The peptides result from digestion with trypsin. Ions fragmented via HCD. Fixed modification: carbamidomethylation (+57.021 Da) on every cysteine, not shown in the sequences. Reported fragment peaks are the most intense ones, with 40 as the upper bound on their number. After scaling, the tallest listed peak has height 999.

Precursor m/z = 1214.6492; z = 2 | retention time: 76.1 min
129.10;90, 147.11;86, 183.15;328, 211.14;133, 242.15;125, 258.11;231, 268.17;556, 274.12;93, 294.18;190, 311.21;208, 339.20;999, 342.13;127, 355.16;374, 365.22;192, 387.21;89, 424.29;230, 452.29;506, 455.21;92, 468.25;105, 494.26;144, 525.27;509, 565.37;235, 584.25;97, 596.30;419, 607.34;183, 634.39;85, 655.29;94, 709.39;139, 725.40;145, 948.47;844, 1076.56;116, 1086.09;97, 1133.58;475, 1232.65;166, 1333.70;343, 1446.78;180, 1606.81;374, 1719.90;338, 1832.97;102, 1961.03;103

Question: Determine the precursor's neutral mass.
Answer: Neutral mass = 2 × (m/z − 1.00728) = 2427.284 Da.

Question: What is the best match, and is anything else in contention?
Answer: [+43.0058]-DVPIGAIICITVGKPEDIEAFK (confident)

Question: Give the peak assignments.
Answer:
- 129.10: y1-18
- 147.11: y1
- 183.15: internal PI-28
- 211.14: internal PI
- 242.15: internal IGA
- 258.11: b2
- 268.17: internal PIG
- 274.12: internal IC
- 294.18: y2
- 339.20: internal PIGA
- 342.13: internal PED
- 355.16: b3
- 365.22: y3
- 387.21: internal IIC
- 452.29: internal PIGAI
- 455.21: internal PEDI
- 468.25: b4
- 494.26: y4
- 525.27: b5
- 565.37: internal PIGAII
- 584.25: internal PEDIE
- 596.30: b6
- 607.34: y5
- 655.29: internal PEDIEA
- 709.39: b7
- 948.47: y8
- 1076.56: y9
- 1086.09: y20(2+)
- 1133.58: y10
- 1232.65: y11
- 1333.70: y12
- 1446.78: y13
- 1606.81: y14
- 1719.90: y15
- 1832.97: y16
- 1961.03: y18

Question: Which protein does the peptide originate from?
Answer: Dihydrolipoyllysine-residue acetyltransferase component of pyruvate dehydrogenase complex, mitochondrial (DLAT, P10515), residues 156 to 177.